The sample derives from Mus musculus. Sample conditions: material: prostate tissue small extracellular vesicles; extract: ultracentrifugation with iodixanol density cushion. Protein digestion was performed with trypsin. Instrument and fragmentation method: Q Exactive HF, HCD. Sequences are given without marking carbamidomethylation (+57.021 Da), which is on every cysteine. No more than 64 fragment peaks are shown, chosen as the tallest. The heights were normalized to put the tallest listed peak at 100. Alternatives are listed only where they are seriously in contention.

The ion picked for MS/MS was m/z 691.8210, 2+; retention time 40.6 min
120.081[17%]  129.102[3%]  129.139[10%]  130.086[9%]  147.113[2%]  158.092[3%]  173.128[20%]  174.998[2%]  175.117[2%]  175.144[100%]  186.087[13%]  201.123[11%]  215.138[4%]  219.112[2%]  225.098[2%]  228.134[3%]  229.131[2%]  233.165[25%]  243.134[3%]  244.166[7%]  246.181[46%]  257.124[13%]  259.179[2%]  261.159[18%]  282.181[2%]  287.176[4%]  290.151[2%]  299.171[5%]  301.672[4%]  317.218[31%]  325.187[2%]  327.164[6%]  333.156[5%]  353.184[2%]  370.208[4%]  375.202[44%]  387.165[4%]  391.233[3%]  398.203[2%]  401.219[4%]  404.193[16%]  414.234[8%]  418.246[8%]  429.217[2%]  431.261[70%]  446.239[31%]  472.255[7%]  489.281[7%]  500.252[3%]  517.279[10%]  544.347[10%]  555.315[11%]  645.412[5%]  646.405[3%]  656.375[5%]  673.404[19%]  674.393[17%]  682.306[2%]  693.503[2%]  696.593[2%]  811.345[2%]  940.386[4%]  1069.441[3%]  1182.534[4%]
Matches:
1. SILEEECMFPK 0.90
Modified residues: only the fixed ones | Calculated mass: 1381.6258 Da | Error: +1.2 ppm | Share of listed intensity explained: 12% | Cleavages seen: 8 of 10 | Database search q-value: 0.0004
Peak labels: {"y1": 147.113, "y2": 244.166, "y3": 391.233, "y5": 682.306, "y6": 811.345, "y7": 940.386, "y8": 1069.441, "b2": 201.123, "y1-H2O": 129.102, "y1-NH3": 130.086, "a2": 173.128, "F immonium": 120.081}